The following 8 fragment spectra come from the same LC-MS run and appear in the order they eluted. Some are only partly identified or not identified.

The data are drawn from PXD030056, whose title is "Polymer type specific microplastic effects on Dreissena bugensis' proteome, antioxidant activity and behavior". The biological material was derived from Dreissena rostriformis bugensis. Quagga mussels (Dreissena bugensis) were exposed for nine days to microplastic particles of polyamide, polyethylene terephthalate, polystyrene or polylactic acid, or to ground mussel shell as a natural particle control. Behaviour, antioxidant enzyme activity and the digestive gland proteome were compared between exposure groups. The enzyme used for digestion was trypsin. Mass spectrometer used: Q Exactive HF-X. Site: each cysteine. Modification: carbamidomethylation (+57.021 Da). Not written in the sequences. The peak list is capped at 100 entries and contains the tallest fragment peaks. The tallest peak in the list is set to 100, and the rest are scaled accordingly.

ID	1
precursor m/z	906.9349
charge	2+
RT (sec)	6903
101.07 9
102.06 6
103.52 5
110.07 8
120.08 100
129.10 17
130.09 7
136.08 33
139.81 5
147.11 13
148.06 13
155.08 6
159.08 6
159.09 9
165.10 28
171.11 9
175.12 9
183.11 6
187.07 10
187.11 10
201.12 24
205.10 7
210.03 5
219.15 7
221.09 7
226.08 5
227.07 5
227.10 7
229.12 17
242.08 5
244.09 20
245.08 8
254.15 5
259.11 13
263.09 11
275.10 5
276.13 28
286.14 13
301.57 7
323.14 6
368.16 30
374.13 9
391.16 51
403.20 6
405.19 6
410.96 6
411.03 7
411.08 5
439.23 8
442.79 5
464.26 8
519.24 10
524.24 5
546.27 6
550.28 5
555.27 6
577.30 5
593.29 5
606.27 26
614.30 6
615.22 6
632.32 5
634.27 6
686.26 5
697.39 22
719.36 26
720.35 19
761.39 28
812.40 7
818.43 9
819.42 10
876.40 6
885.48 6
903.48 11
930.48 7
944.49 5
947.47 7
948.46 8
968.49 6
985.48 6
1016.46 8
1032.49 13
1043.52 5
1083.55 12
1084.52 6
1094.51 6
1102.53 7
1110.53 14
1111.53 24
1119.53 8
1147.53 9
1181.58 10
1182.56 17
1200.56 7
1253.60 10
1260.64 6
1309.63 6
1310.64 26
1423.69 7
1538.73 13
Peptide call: FQDLGAAYEVLSNED(+14.02)K
Certainty: 55%
Next best: FQDLGAAYEVLSNE(+14.02)DK (35%)
Same sequence; the site is what is uncertain.
Protein match: J domain-containing protein (DPMN_184562, A0A9D4DJU5)
Fragment annotation for the first candidate: 147.11 -> y1+, 405.19 -> y3+, 519.24 -> y4+, 606.27 -> y5+, 719.36 -> y6+, 818.43 -> y7+, 947.47 -> y8+, 1110.53 -> y9+, 1181.58 -> y10+, 1309.63 -> y12+, 276.13 -> b2+, 391.16 -> b3+, 632.32 -> b6+, 1094.51 -> b10+, 129.10 -> y1-H2O+, 130.09 -> y1-NH3+, 259.11 -> b2-NH3+, 374.13 -> b3-NH3+, 614.30 -> b6-H2O+, 286.14 -> internal DLG, 101.07 -> imm(Q), 102.06 -> imm(E), 120.08 -> imm(F), 136.08 -> imm(Y)

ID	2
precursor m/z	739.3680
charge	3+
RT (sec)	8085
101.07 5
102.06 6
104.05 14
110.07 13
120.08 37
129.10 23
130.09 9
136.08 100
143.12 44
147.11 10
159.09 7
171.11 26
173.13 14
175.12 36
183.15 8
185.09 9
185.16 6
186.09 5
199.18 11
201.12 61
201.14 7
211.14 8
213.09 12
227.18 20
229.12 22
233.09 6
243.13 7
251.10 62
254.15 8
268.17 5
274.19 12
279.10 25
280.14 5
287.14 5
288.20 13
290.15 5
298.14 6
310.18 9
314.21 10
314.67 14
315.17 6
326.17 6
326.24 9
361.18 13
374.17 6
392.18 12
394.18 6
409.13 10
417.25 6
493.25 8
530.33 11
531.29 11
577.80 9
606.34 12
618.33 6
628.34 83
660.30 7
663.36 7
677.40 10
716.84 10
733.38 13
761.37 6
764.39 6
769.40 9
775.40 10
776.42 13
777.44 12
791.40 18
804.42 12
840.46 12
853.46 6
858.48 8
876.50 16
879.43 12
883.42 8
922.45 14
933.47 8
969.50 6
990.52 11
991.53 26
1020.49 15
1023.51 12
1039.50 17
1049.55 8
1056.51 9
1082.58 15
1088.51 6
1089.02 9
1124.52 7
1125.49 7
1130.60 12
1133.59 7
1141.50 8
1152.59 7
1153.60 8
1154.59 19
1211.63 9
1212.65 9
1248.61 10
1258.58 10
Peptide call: DLYAN(+0.98)IVISGGSTM(+15.99)FPGIADR isolated at M+2
Certainty: 40%
Next best: DLYANTVLSGGTTM(+15.99)FPGIADR isolated at M+1 (35%); DLYANIVISGGSTM(+15.99)FPGIADR isolated at M+3 (10%)
Fragment annotation for the first candidate: 175.12 -> y1+, 290.15 -> y2+, 361.18 -> y3+, 531.29 -> y5+, 628.34 -> y6+, 314.67 -> y6++, 922.45 -> y8+, 229.12 -> b2+, 392.18 -> b3+, 990.52 -> b9+, 374.17 -> b3-H2O+, 201.12 -> a2+, 268.17 -> internal PGI, 326.24 -> internal IVI, 104.05 -> imm(M), 120.08 -> imm(F), 136.08 -> imm(Y)

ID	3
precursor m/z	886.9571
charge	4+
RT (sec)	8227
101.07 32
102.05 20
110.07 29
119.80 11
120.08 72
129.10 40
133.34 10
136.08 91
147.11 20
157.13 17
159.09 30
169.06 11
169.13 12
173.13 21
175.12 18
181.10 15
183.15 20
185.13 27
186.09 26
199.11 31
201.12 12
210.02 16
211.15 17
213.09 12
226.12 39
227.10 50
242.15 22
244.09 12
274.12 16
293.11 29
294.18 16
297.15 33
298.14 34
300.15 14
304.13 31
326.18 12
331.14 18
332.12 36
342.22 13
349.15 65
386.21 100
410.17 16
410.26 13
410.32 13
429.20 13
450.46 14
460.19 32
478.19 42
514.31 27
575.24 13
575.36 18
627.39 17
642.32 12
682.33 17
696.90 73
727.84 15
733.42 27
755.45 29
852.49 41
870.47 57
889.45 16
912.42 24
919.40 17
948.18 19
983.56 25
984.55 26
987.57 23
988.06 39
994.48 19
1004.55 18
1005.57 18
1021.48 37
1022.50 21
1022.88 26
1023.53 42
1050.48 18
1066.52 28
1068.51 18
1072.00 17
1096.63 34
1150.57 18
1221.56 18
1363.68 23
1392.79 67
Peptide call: QGYEPEAPYDAIHVGAAAPTLPQALIDQLKPGGR isolated at M+1
Certainty: 90%
Mods: none
Calculated monoisotopic mass: 3542.8158 Da
Cleavages seen: 14 of 33
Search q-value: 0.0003
Fragment annotation: 175.12 -> y1+, 386.21 -> y4+, 514.31 -> y5+, 627.39 -> y6+, 755.45 -> y7+, 870.47 -> y8+, 983.56 -> y9+, 1392.79 -> y13+, 696.90 -> y13++, 852.49 -> y16++, 987.57 -> y20++, 1022.88 -> y30+++, 186.09 -> b2+, 349.15 -> b3+, 478.19 -> b4+, 575.24 -> b5+, 1096.63 -> y22-H2O++, 169.06 -> b2-NH3+, 331.14 -> b3-H2O+, 332.12 -> b3-NH3+, 460.19 -> b4-H2O+, 912.42 -> b18-NH3++, 101.07 -> a1+, 157.13 -> internal AI-CO, 181.10 -> internal PT-H2O, 185.13 -> internal AI, 199.11 -> internal PT, 226.12 -> internal PQ, 227.10 -> internal EP, 242.15 -> internal QL, 244.09 -> internal DQ, 293.11 -> internal YE, 297.15 -> internal PQA, 298.14 -> internal PEA, 102.05 -> imm(E), 110.07 -> imm(H), 136.08 -> imm(Y), 984.55 -> y9+ 13C

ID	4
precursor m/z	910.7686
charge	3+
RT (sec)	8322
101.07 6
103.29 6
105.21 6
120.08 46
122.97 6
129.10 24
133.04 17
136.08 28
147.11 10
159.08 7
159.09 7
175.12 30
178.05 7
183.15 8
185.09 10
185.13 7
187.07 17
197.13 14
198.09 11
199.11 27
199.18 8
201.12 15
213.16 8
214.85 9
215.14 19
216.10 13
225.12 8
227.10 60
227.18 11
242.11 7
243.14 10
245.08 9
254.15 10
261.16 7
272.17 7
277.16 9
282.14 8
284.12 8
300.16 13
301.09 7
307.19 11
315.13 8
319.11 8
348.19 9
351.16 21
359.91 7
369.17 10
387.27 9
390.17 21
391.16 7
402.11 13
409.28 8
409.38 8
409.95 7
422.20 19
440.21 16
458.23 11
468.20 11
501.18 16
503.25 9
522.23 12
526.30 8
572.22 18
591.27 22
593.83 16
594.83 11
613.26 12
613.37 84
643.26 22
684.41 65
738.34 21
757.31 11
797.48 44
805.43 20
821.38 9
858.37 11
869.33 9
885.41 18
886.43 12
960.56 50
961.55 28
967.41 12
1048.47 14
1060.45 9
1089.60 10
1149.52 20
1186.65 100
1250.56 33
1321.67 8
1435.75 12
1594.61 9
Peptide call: EGIEGMGTTTTFCGTPEYLAPEVLR isolated at M+1
Certainty: 90%
Mods: only the fixed ones
Calculated monoisotopic mass: 2728.2724 Da
Cleavages seen: 10 of 24
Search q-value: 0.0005
Protein match: Uncharacterized protein (DPMN_104925, A0A9D4HAW5)
Fragment annotation: 175.12 -> y1+, 387.27 -> y3+, 613.37 -> y5+, 307.19 -> y5++, 684.41 -> y6+, 797.48 -> y7+, 960.56 -> y8+, 1089.60 -> y9+, 1186.65 -> y10+, 593.83 -> y10++, 187.07 -> b2+, 300.16 -> b3+, 282.14 -> b3-H2O+, 468.20 -> b5-H2O+, 757.31 -> b8-H2O+, 858.37 -> b9-H2O+, 1060.45 -> b11-H2O+, 159.08 -> a2+, 319.11 -> internal CGT, 390.17 -> internal PEY, 503.25 -> internal PEYL, 120.08 -> imm(F), 133.04 -> imm(C(cam)), 136.08 -> imm(Y)

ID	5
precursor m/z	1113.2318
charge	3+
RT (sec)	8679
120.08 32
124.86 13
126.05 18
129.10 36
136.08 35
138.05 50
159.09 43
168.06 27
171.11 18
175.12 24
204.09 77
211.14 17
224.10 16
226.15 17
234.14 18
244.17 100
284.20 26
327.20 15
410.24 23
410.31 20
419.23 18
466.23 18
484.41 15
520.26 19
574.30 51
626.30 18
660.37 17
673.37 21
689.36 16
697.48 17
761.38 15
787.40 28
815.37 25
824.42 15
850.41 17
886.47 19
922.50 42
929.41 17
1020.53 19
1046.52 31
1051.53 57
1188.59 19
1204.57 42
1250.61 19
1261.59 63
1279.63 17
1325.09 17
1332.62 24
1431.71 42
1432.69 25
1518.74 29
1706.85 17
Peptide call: KVAVFDYVEPTPIGTTWGLGGTCVNVGCIPK isolated at M+2
Certainty: 90%
Mods: only the fixed ones
Calculated monoisotopic mass: 3334.6730 Da
Cleavages seen: 12 of 30
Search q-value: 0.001
Protein match: Uncharacterized protein (DPMN_121039, A0A9D4JP42)
Fragment annotation: 244.17 -> y2+, 574.30 -> y5+, 673.37 -> y6+, 787.40 -> y7+, 886.47 -> y8+, 1046.52 -> y9+, 1204.57 -> y11+, 1261.59 -> y12+, 1431.71 -> y14+, 660.37 -> b6+, 922.50 -> b8+, 1051.53 -> b9+, 129.10 -> y1-H2O+, 226.15 -> y2-H2O+, 211.14 -> b2-NH3+, 171.11 -> internal VA, 120.08 -> imm(F), 136.08 -> imm(Y), 159.09 -> imm(W)

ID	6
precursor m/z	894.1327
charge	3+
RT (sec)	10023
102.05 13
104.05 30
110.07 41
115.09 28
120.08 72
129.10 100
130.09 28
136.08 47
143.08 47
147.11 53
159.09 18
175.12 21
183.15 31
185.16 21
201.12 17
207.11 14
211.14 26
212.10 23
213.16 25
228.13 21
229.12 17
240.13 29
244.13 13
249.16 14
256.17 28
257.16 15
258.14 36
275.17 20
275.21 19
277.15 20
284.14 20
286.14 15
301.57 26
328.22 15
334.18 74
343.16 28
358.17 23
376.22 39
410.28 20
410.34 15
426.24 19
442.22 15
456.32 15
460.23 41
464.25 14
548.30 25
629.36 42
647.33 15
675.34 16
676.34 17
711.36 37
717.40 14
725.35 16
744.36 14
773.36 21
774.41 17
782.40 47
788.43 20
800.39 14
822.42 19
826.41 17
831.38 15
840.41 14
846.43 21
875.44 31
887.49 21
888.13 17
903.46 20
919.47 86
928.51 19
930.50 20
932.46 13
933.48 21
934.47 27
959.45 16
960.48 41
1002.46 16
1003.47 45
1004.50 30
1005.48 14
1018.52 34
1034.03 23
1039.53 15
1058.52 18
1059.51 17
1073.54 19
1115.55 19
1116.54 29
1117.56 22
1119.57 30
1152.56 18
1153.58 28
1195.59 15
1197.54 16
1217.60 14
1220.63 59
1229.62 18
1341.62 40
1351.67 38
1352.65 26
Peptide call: VIND(+14.02)KFGIVE(+14.02)GLM(+15.99)TTVHAYTATQK
Certainty: 40%
Next best: VINDK(+14.02)FGIVE(+14.02)GLM(+15.99)TTVHAYTATQK (20%)
Same sequence; the site is what is uncertain.
Fragment annotation for the first candidate: 147.11 -> y1+, 275.17 -> y2+, 376.22 -> y3+, 548.30 -> y5+, 711.36 -> y6+, 782.40 -> y7+, 919.47 -> y8+, 460.23 -> y8++, 1018.52 -> y9+, 1119.57 -> y10+, 1220.63 -> y11+, 213.16 -> b2+, 788.43 -> b7+, 1117.56 -> b20++, 129.10 -> y1-H2O+, 130.09 -> y1-NH3+, 257.16 -> y2-H2O+, 258.14 -> y2-NH3+, 1058.52 -> b19-NH3++, 185.16 -> a2+, 888.13 -> precursor-H2O+++, 104.05 -> imm(M), 110.07 -> imm(H), 120.08 -> imm(F), 136.08 -> imm(Y)

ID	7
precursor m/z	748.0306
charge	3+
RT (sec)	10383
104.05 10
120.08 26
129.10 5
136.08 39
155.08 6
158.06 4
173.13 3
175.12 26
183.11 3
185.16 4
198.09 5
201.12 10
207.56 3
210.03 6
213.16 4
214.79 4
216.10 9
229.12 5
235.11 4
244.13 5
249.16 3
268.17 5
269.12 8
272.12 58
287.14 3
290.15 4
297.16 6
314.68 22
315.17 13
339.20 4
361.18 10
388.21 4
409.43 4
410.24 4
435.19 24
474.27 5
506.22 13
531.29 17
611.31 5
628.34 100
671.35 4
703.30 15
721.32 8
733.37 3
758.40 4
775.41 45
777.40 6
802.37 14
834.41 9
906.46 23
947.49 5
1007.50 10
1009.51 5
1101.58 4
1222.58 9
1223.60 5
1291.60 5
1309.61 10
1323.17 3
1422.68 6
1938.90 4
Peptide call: (+43.01)-DLYANTVLSGGTTMFPGIADR
Certainty: 90%
Mods: carbamylation on the N-terminus
Calculated monoisotopic mass: 2241.0736 Da
Cleavages seen: 16 of 20
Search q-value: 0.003
Fragment annotation: 175.12 -> y1+, 290.15 -> y2+, 361.18 -> y3+, 474.27 -> y4+, 531.29 -> y5+, 628.34 -> y6+, 314.68 -> y6++, 775.41 -> y7+, 388.21 -> y7++, 906.46 -> y8+, 1007.50 -> y9+, 1222.58 -> y12+, 1309.61 -> y13+, 1422.68 -> y14+, 272.12 -> b2+, 435.19 -> b3+, 506.22 -> b4+, 721.32 -> b6+, 611.31 -> y6-NH3+, 758.40 -> y7-NH3+, 1291.60 -> y13-H2O+, 703.30 -> b6-H2O+, 802.37 -> b7-H2O+, 244.13 -> a2+, 155.08 -> internal PG, 173.13 -> internal TV-CO, 183.11 -> internal TV-H2O, 185.16 -> internal VL-CO, 198.09 -> internal NT-H2O, 201.12 -> internal TV, 213.16 -> internal VL, 216.10 -> internal NT, 235.11 -> internal YA, 268.17 -> internal PGI, 269.12 -> internal ANT-H2O, 287.14 -> internal ANT, 339.20 -> internal PGIA, 104.05 -> imm(M), 120.08 -> imm(F), 136.08 -> imm(Y)

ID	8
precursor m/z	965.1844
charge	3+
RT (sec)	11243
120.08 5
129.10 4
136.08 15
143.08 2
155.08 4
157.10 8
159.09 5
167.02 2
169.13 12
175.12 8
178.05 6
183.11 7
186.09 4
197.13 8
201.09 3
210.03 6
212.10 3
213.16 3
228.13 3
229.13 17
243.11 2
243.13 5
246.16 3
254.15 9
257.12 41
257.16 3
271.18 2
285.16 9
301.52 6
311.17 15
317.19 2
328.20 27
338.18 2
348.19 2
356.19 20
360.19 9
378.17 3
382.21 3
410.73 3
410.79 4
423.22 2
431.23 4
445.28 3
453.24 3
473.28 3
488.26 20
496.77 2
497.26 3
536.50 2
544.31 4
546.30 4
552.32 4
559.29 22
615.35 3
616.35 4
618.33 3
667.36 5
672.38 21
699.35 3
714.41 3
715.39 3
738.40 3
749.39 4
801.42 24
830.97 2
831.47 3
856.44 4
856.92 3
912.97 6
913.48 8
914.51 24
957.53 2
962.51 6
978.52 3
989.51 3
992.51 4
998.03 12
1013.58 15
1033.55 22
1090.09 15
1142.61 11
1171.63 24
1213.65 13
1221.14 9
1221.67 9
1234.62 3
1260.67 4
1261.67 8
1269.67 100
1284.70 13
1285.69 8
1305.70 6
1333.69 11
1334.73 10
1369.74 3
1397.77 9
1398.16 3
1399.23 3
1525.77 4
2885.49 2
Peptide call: VGAGAPVYLAAVLEYLAAEVLELAGNAAR with a sodium ion in place of a proton (+21.982 Da) (unlocalised)
Certainty: 90%
Fragment annotation: 175.12 -> y1+, 246.16 -> y2+, 317.19 -> y3+, 431.23 -> y4+, 488.26 -> y5+, 559.29 -> y6+, 672.38 -> y7+, 801.42 -> y8+, 914.51 -> y9+, 1013.58 -> y10+, 1142.61 -> y11+, 1213.65 -> y12+, 1284.70 -> y13+, 1397.77 -> y14+, 856.44 -> y16++, 912.97 -> y17++, 962.51 -> y18++, 998.03 -> y19++, 1033.55 -> y20++, 1090.09 -> y21++, 1171.63 -> y22++, 1221.14 -> y23++, 1269.67 -> y24++, 157.10 -> b2+, 228.13 -> b3+, 285.16 -> b4+, 356.19 -> b5+, 453.24 -> b6+, 552.32 -> b7+, 1333.69 -> b14+, 229.13 -> y2-NH3+, 989.51 -> y19-NH3++, 1260.67 -> y24-H2O++, 338.18 -> b5-H2O+, 129.10 -> a2+, 328.20 -> a5+, 143.08 -> internal AA, 169.13 -> internal PV-CO, 197.13 -> internal PV, 201.09 -> internal AE, 213.16 -> internal VL, 243.11 -> internal AGN, 243.13 -> internal LE, 257.12 -> internal NAA, 348.19 -> internal YLA, 360.19 -> internal PVY, 544.31 -> internal PVYLA, 136.08 -> imm(Y), 913.48 -> y17++ 13C